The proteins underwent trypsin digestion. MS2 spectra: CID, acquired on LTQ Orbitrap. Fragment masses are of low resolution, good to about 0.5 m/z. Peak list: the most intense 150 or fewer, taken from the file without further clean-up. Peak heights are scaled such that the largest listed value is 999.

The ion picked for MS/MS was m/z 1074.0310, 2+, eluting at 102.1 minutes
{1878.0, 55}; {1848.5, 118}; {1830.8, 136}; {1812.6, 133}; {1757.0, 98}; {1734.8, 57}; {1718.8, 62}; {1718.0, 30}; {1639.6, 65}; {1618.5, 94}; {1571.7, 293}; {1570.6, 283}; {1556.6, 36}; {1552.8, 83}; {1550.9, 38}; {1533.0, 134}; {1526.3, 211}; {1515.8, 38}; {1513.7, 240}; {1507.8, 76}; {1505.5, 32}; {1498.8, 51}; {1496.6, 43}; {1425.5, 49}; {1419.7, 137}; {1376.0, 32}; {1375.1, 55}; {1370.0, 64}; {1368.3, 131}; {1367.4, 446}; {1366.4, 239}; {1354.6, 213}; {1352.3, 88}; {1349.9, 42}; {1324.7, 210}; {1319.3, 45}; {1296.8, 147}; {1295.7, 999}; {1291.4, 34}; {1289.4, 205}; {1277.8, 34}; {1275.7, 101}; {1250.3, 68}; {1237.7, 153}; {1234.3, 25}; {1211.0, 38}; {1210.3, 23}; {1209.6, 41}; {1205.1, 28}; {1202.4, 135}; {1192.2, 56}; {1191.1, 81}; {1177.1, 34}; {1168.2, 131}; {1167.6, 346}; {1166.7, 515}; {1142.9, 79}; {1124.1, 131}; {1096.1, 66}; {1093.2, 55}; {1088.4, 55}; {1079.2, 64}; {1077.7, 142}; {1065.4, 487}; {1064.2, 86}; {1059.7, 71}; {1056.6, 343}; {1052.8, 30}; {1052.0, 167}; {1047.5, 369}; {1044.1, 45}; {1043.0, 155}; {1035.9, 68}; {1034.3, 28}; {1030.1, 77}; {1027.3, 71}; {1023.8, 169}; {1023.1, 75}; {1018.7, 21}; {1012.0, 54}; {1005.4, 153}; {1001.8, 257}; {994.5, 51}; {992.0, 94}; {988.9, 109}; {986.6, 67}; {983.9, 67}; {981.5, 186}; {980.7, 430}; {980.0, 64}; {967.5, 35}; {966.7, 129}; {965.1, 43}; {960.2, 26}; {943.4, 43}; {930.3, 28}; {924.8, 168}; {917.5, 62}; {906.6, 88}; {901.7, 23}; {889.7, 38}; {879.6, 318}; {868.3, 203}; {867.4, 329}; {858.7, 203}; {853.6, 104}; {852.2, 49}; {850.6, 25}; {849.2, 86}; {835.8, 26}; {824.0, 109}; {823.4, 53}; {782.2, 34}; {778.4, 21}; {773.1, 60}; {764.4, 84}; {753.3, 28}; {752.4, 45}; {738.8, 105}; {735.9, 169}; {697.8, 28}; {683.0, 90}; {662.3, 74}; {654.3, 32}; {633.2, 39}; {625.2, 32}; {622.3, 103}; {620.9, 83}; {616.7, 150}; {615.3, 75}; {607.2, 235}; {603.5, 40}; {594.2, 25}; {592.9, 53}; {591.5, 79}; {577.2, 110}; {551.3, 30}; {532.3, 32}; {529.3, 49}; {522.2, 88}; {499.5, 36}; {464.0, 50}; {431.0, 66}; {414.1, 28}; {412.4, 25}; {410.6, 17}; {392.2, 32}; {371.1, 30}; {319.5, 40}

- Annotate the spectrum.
  b4 = 414.1, b5 = 577.2, y6 = 615.3, b7-NH3 = 764.4, y7 = 778.4, y16++ = 867.4, y8 = 879.6, y9 = 980.7, parent-H2O++ = 1065.4, y10-H2O = 1077.7, y11 = 1166.7, y12-H2O = 1277.8, y12 = 1295.7, y12 isotope = 1296.8, y14 = 1513.7, b14-NH3 = 1515.8, y15-H2O = 1552.8, y15 = 1570.6, b17 = 1830.8

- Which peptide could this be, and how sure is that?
  ANIDYGFAEADTTYGKLGIK (very strong, 99%)

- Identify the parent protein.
  Small ribosomal subunit protein uS3 (rpsC, A0A4P9C8C9), residues 180 to 199.

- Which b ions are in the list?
  b4, b5 and b17.

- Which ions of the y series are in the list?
  y6, y7, y8, y9, y11, y12, y14, y15 and y16.

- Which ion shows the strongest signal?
  m/z 1295.7 = y12; the last 12 residues (EADTTYGKLGIK), charge 1+.